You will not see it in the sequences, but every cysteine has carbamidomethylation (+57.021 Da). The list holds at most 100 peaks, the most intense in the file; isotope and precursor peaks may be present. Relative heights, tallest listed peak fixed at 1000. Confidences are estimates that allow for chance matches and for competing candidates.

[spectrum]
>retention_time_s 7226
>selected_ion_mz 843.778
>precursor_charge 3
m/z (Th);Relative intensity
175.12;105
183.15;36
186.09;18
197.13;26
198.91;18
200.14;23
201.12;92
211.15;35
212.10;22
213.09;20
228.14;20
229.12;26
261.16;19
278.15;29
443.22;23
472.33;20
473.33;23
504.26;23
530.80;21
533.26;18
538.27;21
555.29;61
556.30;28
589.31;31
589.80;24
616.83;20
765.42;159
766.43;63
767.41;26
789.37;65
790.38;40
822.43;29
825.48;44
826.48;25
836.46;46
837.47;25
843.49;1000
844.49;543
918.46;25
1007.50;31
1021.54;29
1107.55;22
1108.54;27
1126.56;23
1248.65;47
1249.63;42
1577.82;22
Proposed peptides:
1. NAGVRPAPEDLGAFLNAAPLPPADR [very likely, 90%]
Modifications: none
Elemental formula: C112H177N33O34
Matched intensity: 29%
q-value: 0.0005
Source protein: NAD(P)/FAD-dependent oxidoreductase (Rmet_1600, Q1LMZ3)
Protein positions: 201-225
Order not fixed by the main ion series: N1-A2, G3-D10, L11-G12, F14-L15, N16-A17, P19-L20, P21-D24
Peak labels:
765.42  y7
175.12  y1
201.12  int. DL-CO
766.43  y7 iso1
555.29  y5
1248.65  b13
836.46  y8
183.15  int. PL-CO
211.15  int. PL
1007.50  b10
589.31  b12++
278.15  y5++
1021.54  y10
556.30  y5 iso1
229.12  int. DL
837.47  y8 iso1
200.14  int. LN-CO
538.27  y5-NH3
228.14  int. LN
186.09  b2

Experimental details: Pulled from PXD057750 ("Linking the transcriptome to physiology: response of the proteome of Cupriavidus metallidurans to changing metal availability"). Material from Cupriavidus metallidurans CH34 was analysed. Conditions of this sample: medium: Tris-buffered mineral salt medium with sodium gluconate. Digestion: trypsin. Instrument: Orbitrap Exploris 480 (fragmentation by HCD).